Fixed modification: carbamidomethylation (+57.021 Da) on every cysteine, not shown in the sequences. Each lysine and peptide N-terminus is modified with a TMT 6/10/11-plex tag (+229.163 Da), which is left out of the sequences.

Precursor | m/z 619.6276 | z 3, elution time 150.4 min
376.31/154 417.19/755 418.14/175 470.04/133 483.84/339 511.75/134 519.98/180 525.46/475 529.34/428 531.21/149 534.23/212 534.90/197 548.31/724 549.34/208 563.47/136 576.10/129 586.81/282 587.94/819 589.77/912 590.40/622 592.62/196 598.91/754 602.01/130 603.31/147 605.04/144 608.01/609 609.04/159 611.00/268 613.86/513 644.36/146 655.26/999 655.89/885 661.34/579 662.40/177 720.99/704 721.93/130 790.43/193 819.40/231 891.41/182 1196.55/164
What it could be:
  M[Oxidation]SPEEFTEIMNQR (prob. 99%)
Theoretical neutral mass: 1855.8647 Da; Precursor mass error: -2.0 ppm; Share of listed intensity explained: 59%; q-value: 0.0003; Protein match: Hydroxymethylglutaryl-CoA synthase, mitochondrial (Hmgcs2, P22791); Residues: 455-467; Residues the ladder does not order: M1-E5, N11-R13
Annotation: y3 (417.19), y3 isotope (418.14), b6++ (483.84), y8++ (519.98), b7-H2O++ (525.46), y4-NH3 (531.21), b7++ (534.23), y4 (548.31), y4 isotope (549.34), b8-H2O++ (589.77), b8++ (598.91), precursor-H2O+++ (613.86), y5-NH3 (644.36), b9++ (655.26), y5 (661.34), b10++ (720.99), y6 (790.43), b5 (819.40), y7 (891.41), b8 (1196.55)

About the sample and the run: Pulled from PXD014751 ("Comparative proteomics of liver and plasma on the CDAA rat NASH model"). Species of origin: Rattus norvegicus. Liver homogenised, or plasma depleted of six abundant proteins; SDS denaturation, TCEP/iodoacetamide, acetone precipitation, trypsin/LysC digest, TMT labelling, high-pH reversed-phase fractionation into 8 fractions; nanoLC C18 75 cm, Orbitrap Fusion Lumos SPS-MS3. The protein sample was treated with trypsin for digestion. Measured on Orbitrap Fusion Lumos (CID). Fragments were measured at unit resolution, so match them within 0.5 m/z.